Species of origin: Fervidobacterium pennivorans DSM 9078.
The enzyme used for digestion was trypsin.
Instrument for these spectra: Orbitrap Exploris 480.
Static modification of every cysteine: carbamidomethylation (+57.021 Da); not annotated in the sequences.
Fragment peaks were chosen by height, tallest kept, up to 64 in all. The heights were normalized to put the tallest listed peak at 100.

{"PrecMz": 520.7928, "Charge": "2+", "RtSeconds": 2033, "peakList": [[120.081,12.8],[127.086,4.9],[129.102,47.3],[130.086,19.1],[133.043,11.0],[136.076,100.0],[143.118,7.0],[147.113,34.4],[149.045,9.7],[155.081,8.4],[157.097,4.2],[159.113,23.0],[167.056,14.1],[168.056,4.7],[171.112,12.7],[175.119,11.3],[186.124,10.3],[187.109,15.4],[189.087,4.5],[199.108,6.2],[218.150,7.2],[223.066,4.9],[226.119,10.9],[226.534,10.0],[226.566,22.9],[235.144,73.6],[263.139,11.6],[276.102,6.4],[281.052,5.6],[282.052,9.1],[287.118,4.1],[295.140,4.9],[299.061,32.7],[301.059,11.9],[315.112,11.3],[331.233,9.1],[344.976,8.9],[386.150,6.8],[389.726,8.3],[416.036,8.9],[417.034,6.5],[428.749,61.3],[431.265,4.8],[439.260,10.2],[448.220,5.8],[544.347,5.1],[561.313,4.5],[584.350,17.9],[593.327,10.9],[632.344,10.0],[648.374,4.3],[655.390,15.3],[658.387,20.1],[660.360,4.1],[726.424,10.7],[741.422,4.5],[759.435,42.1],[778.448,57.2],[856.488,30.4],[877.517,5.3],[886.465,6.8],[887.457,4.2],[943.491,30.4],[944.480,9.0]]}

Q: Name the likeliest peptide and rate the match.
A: YVGKFDLAK [99%]

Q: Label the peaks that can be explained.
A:
y1 147.113
y2 218.150
y3 331.233
y5 593.327
y7 778.448
y7^2+ 389.726
y8 877.517
y8^2+ 439.260
b2 263.139
y1-H2O 129.102
y1-NH3 130.086
a2 235.144
int GKFD 448.220
imm F 120.081
imm Y 136.076

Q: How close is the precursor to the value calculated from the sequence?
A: +0.8 ppm, based on a calculated m/z of 520.7924.